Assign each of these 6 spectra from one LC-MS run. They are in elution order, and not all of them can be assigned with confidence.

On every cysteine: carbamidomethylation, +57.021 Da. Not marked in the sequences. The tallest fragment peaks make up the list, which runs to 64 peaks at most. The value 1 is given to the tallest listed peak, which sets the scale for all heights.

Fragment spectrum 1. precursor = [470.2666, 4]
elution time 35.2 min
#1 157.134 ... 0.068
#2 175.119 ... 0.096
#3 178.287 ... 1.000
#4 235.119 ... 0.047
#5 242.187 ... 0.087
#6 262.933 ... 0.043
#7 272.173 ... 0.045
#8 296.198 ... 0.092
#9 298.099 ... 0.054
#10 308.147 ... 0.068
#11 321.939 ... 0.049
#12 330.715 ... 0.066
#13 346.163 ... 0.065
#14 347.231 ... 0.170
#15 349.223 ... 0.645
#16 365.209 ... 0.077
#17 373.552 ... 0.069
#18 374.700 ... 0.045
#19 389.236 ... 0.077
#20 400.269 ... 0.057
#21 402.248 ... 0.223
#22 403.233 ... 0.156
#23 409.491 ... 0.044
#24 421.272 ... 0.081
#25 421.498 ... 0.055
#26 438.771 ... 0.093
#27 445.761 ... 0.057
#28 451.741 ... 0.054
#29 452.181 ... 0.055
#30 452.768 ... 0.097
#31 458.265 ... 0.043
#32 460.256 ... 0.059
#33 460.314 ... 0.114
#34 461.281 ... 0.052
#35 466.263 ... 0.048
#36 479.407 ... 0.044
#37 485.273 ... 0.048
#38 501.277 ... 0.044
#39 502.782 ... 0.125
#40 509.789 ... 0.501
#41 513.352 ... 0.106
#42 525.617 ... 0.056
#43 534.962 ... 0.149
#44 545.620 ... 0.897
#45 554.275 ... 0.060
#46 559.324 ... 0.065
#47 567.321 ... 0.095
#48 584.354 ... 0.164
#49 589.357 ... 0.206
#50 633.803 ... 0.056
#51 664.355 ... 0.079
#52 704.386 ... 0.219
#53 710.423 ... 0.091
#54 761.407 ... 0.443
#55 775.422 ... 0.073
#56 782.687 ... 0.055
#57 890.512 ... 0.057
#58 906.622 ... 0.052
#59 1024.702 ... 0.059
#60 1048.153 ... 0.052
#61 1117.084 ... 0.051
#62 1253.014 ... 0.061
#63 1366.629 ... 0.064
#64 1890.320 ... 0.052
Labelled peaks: b9(2+) = 509.789; y7 = 761.407; y6 = 704.386; y5 = 589.357; y3 = 347.231; b7(2+) = 403.233; y4 = 460.314; b8(2+) = 452.768; b10(2+) = 559.324; b9-NH3(2+) = 501.277
Peptide candidates: {"VKHPSE[Methyl]IVNVGDEITVK": 0.60, "VK[Methyl]HPSEIVNVGDEITVK": 0.25}
The peaks do not settle the modification site.

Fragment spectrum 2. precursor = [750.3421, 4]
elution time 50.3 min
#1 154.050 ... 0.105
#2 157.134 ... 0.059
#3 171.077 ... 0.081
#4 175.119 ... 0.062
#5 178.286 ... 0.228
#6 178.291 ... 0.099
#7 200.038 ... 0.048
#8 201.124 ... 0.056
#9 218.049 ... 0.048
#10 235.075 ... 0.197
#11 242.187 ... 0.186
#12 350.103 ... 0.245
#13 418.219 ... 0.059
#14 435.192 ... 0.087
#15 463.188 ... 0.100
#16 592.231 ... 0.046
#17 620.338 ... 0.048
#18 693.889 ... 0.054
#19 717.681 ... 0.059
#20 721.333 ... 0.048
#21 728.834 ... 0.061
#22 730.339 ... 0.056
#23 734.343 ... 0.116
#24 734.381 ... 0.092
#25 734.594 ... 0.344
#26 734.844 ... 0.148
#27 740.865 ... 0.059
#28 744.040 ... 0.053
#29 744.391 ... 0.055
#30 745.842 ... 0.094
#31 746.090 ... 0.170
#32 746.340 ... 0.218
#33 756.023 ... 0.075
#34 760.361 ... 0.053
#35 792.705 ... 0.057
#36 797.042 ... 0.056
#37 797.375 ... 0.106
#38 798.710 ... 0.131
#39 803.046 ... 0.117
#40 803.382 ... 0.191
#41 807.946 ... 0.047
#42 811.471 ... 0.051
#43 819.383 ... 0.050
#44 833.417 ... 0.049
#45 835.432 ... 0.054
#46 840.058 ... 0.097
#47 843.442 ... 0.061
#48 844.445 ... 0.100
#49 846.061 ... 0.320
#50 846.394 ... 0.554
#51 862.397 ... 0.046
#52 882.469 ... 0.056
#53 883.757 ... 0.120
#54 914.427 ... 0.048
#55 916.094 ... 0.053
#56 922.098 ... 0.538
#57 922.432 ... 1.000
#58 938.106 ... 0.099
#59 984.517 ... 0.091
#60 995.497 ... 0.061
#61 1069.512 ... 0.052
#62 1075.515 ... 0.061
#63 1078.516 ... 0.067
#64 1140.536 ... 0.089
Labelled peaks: y22(3+) isotope = 922.432; y20(3+) isotope = 846.394; y22(3+) = 922.098; precursor-CH4SO(4+) isotope = 734.594; y20(3+) = 846.061; b3 = 350.103; precursor-NH3(4+) isotope = 746.340; b2 = 235.075; y19(3+) isotope = 803.382; precursor-NH3(4+) = 746.090; precursor-CH4SO(4+) 2nd isotope = 734.844; y21(3+) = 883.757; y19(3+) = 803.046; precursor-CH4SO(4+) = 734.343; b4 = 463.188; precursor-H2O(4+) = 745.842; y6 = 734.381; a4 = 435.192; b2-CH4SO = 171.077; y9 = 1078.516; y1 = 175.119; y17(2+) = 1075.515; y16(2+) = 995.497; y7(2+) = 418.219; y7 = 835.432; y18(3+) = 760.361; y5 = 620.338; b5 = 592.231
Peptide candidates: {"SM[Oxidation]DLEQECEQLREE[Methyl]LNETNSETKR": 0.25, "SM[Oxidation]DLEQECE[Methyl]QLREELNETNSETKR": 0.25, "SM[Oxidation]DLEQECEQLRE[Methyl]ELNETNSETKR": 0.25, "SM[Oxidation]DLEQECEQLR[Methyl]EELNETNSETKR": 0.15}
The peaks do not settle the modification site.

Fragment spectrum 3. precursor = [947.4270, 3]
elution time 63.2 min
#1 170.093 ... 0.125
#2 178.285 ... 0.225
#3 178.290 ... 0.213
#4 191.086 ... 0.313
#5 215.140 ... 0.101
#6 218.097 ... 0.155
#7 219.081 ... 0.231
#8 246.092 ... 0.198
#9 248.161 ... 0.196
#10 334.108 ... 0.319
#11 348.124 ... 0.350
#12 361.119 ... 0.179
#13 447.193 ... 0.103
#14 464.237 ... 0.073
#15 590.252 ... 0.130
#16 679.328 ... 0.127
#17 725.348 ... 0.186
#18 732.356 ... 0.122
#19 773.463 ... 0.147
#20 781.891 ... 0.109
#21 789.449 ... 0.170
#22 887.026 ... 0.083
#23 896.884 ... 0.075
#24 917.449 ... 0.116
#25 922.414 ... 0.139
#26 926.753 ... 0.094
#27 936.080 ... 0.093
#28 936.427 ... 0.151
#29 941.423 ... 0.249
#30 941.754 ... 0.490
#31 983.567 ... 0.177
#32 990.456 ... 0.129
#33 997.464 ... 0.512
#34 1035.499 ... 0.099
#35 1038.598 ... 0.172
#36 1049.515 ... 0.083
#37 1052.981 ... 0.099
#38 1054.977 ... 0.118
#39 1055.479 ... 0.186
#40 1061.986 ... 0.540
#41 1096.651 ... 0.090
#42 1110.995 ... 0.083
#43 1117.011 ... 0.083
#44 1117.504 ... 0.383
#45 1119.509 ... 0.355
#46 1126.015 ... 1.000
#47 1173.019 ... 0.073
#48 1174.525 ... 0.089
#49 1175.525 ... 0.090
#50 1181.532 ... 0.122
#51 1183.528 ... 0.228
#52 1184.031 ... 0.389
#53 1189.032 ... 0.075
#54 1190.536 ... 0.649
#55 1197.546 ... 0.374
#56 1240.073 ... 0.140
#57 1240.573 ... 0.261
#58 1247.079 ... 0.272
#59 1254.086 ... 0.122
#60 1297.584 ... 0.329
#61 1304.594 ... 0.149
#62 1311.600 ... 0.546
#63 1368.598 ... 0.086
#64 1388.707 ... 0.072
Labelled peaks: no assignments
Peptide candidates: no peptide assigned

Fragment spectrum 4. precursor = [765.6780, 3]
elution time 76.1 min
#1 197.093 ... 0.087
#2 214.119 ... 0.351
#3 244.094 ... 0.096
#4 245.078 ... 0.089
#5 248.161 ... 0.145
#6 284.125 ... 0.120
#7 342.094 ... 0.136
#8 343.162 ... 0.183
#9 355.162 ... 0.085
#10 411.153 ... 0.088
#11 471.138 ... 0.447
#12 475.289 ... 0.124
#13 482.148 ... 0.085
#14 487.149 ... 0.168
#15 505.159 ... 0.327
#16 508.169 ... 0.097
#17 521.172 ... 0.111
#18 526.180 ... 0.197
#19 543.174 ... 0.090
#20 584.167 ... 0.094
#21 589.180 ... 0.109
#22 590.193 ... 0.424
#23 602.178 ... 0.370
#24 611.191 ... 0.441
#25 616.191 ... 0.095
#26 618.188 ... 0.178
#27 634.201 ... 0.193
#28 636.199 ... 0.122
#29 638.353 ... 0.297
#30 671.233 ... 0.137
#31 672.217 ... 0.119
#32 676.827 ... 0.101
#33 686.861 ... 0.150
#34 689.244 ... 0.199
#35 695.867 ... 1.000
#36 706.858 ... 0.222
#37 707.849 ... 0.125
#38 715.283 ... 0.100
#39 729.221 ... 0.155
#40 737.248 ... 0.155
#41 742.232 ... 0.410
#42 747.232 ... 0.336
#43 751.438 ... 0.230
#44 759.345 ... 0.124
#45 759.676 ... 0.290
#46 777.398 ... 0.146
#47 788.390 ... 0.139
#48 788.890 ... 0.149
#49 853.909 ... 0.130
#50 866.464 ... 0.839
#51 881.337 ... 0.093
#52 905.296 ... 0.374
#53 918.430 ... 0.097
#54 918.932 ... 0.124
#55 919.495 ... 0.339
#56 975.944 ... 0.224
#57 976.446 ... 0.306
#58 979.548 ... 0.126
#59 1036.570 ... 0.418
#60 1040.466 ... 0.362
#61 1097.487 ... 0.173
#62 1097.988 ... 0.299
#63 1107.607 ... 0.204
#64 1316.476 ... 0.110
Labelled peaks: y13(2+) = 695.867; y7 = 866.464; b5 = 611.191; y9 = 1036.570; b6 = 742.232; b7 = 905.296; b2 = 214.119; y5 = 638.353; precursor-H2O(3+) = 759.676; y6 = 751.438; y10 = 1107.607; b3 = 343.162; y13-H2O(2+) = 686.861; y14(2+) = 777.398; y2 = 248.161; y8 = 979.548; y4 = 475.289; internal-PGE = 284.125; b12 = 1316.476; internal-NE = 244.094; b2-NH3 = 197.093; b4 = 482.148; internal-PGEA = 355.162
Peptide candidates: {"VNEDEMYPGEAGIDIYNLTK with an aluminium ion in place of three protons (+23.958 Da); the site is not settled": 0.90}

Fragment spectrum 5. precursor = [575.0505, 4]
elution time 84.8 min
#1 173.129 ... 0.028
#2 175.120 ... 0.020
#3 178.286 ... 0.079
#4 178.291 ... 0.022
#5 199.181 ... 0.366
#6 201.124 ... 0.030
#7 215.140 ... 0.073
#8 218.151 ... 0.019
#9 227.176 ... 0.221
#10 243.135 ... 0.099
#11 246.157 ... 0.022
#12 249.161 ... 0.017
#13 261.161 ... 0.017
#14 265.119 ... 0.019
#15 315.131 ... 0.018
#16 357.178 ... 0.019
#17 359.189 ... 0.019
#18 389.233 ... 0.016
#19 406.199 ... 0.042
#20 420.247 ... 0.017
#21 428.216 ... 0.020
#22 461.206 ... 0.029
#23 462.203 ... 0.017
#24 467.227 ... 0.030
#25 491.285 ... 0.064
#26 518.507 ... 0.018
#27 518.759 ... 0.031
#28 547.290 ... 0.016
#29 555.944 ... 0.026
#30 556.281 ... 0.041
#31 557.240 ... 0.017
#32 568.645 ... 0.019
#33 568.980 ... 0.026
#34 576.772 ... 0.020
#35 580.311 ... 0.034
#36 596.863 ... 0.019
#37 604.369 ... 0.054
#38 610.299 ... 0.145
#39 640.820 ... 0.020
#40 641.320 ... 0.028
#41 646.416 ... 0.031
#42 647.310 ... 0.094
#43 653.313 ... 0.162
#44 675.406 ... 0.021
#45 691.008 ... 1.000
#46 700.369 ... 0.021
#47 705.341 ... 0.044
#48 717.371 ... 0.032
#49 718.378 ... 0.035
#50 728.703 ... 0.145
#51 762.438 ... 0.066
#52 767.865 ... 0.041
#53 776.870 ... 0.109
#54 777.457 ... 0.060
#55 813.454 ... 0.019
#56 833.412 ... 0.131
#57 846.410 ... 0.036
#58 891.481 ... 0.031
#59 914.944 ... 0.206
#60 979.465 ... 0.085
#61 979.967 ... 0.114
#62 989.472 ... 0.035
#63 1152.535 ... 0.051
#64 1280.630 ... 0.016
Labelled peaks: y15(3+) = 691.008; a2 = 199.181; b2 = 227.176; y13(2+) = 914.944; y14(3+) = 653.313; y13(3+) = 610.299; y16(3+) = 728.703; y12(2+) = 833.412; y14(2+) isotope = 979.967; y11(2+) = 776.870; internal-LE = 243.135; y14(2+) = 979.465; internal-LE-CO = 215.140; y8 = 1152.535; y10(2+) = 705.341; internal-LEY = 406.199; y11-H2O(2+) = 767.865; y12(3+) isotope = 556.281; y6 = 846.410; y7 = 989.472; y4 = 580.311; y5 = 717.371; y15(4+) isotope = 518.759; y3 = 467.227; y9(2+) isotope = 641.320; y12(3+) = 555.944; y9(2+) = 640.820; y8(2+) = 576.772; y1 = 175.120; y5(2+) = 359.189; y15(4+) = 518.507; y9 = 1280.630
Peptide candidates: {"LLLEYLE[Methyl]EKYE[Methyl]EHLYER": 0.80, "LLLEYLE[Methyl]EKYEE[Methyl]HLYER": 0.05}
The peaks do not settle the modification site.

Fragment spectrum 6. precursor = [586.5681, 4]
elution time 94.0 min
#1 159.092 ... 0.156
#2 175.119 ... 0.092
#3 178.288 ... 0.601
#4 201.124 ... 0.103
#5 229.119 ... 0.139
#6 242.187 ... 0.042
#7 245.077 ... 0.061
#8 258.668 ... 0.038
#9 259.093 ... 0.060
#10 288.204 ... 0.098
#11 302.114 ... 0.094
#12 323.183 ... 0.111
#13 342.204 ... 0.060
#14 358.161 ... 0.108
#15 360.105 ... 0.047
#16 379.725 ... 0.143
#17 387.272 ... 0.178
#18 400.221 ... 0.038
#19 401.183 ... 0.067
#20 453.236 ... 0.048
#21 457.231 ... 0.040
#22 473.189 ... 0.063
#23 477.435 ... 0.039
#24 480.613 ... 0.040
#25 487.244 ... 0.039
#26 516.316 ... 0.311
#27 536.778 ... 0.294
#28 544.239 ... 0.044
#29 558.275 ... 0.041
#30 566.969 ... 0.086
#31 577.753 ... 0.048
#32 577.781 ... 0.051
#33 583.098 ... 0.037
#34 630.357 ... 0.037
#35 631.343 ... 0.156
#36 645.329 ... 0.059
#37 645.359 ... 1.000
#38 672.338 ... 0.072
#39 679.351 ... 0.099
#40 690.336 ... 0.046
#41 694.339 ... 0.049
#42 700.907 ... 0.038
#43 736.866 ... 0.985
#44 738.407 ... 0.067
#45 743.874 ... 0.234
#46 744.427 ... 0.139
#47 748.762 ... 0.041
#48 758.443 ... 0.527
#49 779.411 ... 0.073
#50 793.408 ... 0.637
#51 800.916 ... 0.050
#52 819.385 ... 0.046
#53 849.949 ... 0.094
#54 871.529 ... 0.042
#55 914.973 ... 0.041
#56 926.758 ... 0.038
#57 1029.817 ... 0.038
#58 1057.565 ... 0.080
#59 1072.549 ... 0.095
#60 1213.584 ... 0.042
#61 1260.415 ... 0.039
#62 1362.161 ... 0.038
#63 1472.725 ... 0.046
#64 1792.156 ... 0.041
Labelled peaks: no assignments
Peptide candidates: unidentified

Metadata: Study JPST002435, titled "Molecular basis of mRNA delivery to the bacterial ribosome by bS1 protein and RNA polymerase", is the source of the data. The biological material was derived from Escherichia coli. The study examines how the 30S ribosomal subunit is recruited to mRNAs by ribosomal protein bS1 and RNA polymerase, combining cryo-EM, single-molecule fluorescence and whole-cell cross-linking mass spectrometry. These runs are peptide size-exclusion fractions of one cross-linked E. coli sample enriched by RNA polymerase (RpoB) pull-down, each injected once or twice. Conditions of this sample: fraction: peptide SEC fraction 8. Protease: trypsin. Peptides were fragmented with HCD and the spectra were recorded on Orbitrap Fusion Lumos.